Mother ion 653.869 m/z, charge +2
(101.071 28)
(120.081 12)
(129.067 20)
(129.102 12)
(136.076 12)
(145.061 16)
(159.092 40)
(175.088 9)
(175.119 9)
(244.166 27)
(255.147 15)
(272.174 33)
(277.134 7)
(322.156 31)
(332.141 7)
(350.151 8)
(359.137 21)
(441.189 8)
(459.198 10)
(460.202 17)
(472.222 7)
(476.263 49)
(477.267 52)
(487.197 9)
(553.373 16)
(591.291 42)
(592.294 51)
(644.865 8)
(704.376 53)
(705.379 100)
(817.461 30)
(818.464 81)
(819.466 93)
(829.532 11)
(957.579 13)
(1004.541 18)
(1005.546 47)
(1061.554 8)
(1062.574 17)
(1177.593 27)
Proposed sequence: W(+15.99)FQYLPVLPK
Posterior probability: 40%
Alternative assignments: none of these (60%)
Labelled peaks:
(101.071 28) [Q immonium]
(120.081 12) [F immonium]
(129.067 20) [none]
(129.102 12) [y1-H2O]
(136.076 12) [Y immonium]
(145.061 16) [none]
(159.092 40) [W immonium]
(175.088 9) [a1]
(175.119 9) [none]
(244.166 27) [y2]
(255.147 15) [none]
(272.174 33) [none]
(277.134 7) [none]
(322.156 31) [a2]
(332.141 7) [b2-H2O]
(350.151 8) [b2]
(359.137 21) [none]
(441.189 8) [none]
(459.198 10) [none]
(460.202 17) [b3-H2O]
(472.222 7) [none]
(476.263 49) [none]
(477.267 52) [none]
(487.197 9) [none]
(553.373 16) [y5]
(591.291 42) [none]
(592.294 51) [none]
(644.865 8) [prec-H2O 2+]
(704.376 53) [none]
(705.379 100) [none]
(817.461 30) [none]
(818.464 81) [none]
(819.466 93) [none]
(829.532 11) [none]
(957.579 13) [y8]
(1004.541 18) [none]
(1005.546 47) [none]
(1061.554 8) [none]
(1062.574 17) [none]
(1177.593 27) [none]

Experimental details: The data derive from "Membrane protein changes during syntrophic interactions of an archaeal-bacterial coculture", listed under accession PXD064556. The study's record names Nitratidesulfovibrio vulgaris str. Hildenborough and Methanococcus maripaludis S2. Recorded for this sample: material: whole cells; medium: CCMA medium, anaerobic, 37 °C; time: stationary phase. Digestion: trypsin. Instrument = Orbitrap Exploris 480; fragmentation = HCD.